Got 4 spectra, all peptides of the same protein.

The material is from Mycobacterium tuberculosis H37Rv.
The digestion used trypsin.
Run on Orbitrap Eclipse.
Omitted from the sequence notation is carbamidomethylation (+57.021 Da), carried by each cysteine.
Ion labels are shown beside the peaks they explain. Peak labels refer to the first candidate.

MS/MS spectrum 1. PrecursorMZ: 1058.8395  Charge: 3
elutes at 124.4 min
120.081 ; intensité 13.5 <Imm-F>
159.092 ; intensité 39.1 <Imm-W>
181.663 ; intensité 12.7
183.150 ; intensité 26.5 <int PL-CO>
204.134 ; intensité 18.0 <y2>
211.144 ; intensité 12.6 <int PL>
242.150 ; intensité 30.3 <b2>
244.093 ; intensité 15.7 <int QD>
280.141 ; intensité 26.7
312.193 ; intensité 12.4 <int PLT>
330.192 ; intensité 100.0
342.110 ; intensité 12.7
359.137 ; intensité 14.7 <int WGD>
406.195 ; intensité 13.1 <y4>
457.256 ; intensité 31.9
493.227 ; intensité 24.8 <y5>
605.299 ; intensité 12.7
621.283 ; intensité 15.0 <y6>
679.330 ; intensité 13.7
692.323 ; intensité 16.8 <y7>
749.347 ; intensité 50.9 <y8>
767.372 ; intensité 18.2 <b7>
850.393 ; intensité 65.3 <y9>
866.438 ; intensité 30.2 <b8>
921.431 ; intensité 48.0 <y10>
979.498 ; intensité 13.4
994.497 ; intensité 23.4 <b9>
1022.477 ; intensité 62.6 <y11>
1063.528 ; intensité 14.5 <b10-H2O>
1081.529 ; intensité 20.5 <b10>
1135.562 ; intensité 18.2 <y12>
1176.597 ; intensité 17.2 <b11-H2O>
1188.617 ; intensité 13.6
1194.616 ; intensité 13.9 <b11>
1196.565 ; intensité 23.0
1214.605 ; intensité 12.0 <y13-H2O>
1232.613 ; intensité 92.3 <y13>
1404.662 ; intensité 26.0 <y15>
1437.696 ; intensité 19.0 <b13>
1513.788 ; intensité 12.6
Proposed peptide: LQADTTHVQSLQDFWGDPLTATGAQSSDGK
Estimated probability: 99%
Competing matches: none close

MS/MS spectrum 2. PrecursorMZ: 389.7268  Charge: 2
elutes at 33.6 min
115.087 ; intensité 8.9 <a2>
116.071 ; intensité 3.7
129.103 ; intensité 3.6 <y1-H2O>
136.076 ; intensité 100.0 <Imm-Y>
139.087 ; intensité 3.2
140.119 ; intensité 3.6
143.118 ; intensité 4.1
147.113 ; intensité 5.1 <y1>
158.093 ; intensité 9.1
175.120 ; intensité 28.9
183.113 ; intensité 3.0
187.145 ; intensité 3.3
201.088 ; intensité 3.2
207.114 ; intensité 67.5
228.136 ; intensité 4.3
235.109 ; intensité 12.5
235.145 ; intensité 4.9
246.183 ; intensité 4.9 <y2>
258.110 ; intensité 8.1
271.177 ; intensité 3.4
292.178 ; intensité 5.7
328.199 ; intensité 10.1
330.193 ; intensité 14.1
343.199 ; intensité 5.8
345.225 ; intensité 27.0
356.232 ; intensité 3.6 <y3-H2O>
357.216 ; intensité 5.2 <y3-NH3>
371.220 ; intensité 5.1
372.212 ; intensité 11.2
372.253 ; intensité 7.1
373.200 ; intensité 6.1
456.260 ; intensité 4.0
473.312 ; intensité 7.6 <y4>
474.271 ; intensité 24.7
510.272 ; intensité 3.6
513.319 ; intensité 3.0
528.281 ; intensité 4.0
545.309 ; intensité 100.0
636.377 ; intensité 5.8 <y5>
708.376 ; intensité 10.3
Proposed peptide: AAYVQVK
Estimated probability: 99%
Competing matches: none close

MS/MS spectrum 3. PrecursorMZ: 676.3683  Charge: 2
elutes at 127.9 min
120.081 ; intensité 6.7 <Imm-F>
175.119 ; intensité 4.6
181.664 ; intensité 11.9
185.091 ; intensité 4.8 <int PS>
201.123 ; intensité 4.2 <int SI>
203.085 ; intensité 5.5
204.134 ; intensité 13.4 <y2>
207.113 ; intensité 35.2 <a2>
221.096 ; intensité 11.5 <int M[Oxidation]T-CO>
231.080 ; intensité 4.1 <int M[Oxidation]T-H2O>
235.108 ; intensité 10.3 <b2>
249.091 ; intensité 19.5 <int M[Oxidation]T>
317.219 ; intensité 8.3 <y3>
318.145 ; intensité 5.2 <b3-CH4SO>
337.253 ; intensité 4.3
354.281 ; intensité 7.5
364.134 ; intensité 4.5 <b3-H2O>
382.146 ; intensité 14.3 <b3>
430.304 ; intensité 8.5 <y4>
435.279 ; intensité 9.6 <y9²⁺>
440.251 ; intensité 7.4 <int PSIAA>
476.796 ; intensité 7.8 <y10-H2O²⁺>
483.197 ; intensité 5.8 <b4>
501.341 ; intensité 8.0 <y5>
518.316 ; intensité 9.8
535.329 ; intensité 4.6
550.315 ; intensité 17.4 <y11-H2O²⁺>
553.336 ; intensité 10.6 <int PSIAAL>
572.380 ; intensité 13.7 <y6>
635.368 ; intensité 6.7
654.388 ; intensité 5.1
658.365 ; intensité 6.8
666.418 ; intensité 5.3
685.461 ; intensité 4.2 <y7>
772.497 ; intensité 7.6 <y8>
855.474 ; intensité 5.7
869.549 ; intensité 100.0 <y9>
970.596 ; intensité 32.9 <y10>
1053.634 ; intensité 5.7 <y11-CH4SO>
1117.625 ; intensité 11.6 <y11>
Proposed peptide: SFM[Oxidation]TPSIAALLGK
Estimated probability: 99%
Competing matches: none close

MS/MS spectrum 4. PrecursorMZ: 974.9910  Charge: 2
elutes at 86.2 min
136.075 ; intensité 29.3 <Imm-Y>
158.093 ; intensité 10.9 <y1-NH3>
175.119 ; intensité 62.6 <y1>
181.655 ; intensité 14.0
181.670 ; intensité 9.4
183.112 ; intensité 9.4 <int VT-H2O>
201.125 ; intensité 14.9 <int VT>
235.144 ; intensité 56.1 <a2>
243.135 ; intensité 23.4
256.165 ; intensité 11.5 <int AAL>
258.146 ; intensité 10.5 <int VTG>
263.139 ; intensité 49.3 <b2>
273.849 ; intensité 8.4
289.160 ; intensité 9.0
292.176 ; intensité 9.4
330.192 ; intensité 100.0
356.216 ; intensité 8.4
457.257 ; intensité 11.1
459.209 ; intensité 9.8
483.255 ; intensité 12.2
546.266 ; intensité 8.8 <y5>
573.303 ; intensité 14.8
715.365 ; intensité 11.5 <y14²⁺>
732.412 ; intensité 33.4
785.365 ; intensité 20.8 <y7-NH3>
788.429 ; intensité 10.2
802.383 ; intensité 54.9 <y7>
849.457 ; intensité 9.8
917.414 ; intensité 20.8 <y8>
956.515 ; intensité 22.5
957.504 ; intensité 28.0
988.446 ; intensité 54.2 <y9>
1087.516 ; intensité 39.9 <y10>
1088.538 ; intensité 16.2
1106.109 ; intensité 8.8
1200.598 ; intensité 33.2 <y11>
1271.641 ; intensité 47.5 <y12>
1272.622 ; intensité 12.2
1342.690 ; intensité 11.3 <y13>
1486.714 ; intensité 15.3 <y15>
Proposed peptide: VYVTGSAALVADQQQAGDR
Estimated probability: 99%
Competing matches: none close

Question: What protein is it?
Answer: Siderophore exporter MmpL5 (mmpL5, P9WJV1).

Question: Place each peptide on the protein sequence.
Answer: LQADTTHVQSLQDFWGDPLTATGAQSSDGK (116-145), AAYVQVK (146-152), VYVTGSAALVADQQQAGDR (184-202), SFMTPSIAALLGK (923-935).

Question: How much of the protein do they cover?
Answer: Residue count: 69 covered of 964 total (7%).